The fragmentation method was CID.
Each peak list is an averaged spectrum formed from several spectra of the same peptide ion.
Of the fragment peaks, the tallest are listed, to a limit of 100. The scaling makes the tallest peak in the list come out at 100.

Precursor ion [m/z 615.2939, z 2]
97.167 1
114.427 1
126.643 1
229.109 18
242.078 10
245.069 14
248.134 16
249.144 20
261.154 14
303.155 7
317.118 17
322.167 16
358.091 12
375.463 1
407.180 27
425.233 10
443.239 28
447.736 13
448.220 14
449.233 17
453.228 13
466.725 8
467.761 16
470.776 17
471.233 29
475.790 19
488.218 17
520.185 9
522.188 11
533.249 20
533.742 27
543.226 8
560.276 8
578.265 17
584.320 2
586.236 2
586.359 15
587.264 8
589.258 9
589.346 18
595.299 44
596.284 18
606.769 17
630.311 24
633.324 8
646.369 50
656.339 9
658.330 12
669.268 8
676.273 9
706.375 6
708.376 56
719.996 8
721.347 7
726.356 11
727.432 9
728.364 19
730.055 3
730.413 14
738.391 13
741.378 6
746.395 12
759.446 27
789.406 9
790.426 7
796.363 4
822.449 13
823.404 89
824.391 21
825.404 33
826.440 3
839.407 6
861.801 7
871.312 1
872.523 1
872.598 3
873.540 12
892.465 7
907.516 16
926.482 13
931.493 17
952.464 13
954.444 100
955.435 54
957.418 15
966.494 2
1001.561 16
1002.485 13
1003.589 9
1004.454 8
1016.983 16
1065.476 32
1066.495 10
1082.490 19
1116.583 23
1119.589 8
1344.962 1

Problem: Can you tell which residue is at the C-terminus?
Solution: Arginine, symbol R.

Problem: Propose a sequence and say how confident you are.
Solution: FQMDLFC(cam)LR (99%)

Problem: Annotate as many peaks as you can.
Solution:
954.444: y7+
823.404: y6+
708.376: y5+
955.435: y7+ M+1
595.299: y4+
1065.476: y8-NH3+
407.180: b3+
533.249: y8-NH3++
1082.490: y8+
578.265: y4-NH3+
606.769: parent-NH3++
488.218: internal QMDL
248.134: a2+
448.220: y3+
522.188: b4+
1066.495: y8-NH3+ M+1

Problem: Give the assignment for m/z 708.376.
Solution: That's y5+ at m/z 708.376, in other words the last 5 residues (LFCLR), charge 1+.

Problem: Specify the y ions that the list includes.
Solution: y3, y4, y5, y6, y7 and y8.

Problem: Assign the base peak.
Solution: The signal at m/z 954.444 corresponds to y7+, namely the last 7 residues (MDLFCLR), charge 1+.

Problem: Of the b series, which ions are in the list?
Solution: b3 and b4.